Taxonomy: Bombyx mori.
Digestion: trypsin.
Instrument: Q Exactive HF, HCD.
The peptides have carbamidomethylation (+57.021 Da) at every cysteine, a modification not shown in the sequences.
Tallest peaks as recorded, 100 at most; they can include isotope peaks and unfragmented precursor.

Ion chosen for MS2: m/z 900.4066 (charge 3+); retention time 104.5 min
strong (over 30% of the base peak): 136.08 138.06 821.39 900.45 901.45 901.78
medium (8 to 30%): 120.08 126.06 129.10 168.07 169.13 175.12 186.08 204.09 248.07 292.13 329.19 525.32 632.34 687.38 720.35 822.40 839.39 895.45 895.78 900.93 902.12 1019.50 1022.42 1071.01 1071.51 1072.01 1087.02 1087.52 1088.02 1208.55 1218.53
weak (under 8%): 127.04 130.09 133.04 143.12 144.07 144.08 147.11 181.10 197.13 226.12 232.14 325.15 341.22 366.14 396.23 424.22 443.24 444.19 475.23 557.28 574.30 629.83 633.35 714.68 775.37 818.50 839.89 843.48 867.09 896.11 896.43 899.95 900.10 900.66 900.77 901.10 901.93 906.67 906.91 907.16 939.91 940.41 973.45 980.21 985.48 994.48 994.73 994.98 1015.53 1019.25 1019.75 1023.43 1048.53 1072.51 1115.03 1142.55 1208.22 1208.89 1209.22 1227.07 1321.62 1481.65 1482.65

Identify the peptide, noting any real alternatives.
SCPVTAEYNPVCGTDNITYNNPGR
Chance of being right: 99%
Alternatives: none

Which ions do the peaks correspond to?
immonium C(cam) 133.04; immonium Y 136.08; y1 175.12; y2 232.14; b2 248.07; y3 329.19; y4 443.24; b4 444.19; y5 557.28; y6 720.35; y7 821.39; y7 13C 822.40; y15²⁺ 839.39; y15²⁺ 13C 839.89; b9 1022.42; b9 13C 1023.43; y9 1048.53; y12 1321.62; y13 1481.65; y13 13C 1482.65

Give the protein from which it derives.
Protease inhibitor 1 (692992, Q2F5I4), residues 97 to 120.

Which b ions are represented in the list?
b2, b4 and b9.

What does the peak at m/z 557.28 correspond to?
Ion: y5. m/z: 557.28. Corresponds to the last 5 residues (NNPGR), charge 1+.